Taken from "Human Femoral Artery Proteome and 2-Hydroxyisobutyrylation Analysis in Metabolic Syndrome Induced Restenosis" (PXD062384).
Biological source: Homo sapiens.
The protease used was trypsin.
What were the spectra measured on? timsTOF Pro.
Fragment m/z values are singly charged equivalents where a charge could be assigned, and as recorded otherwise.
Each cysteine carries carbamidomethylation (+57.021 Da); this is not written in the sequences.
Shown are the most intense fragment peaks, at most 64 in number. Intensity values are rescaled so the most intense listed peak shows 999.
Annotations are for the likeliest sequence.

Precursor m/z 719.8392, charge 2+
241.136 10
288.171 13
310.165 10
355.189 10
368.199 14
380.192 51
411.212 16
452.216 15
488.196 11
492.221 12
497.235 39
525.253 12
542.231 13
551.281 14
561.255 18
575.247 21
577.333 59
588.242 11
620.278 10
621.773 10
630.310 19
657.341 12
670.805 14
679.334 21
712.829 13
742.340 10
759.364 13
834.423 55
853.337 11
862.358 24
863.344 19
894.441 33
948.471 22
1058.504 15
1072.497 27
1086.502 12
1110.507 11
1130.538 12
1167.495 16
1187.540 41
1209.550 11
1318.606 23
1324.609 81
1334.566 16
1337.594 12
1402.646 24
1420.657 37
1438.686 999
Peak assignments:
y5 577.333
b5-17 588.242
y7 834.423
b7 862.358
y8 948.471
b9 1072.497
y10 1209.550
precursor 1438.686
Shortlist:
#1 KTTCNPCPLGYK, 90%
Formula: C61H99N17O19S2
Monoisotopic mass: 1437.6745 Da
Precursor mass error: -7.4 ppm
Explained intensity: 61%
Backbone bonds with an ion: 5 of 11
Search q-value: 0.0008
Measured neutral mass: 1437.664 Da
Stretches of unproven order: K1-T2, T3-C4, P6-C7, P8-L9, G10-K12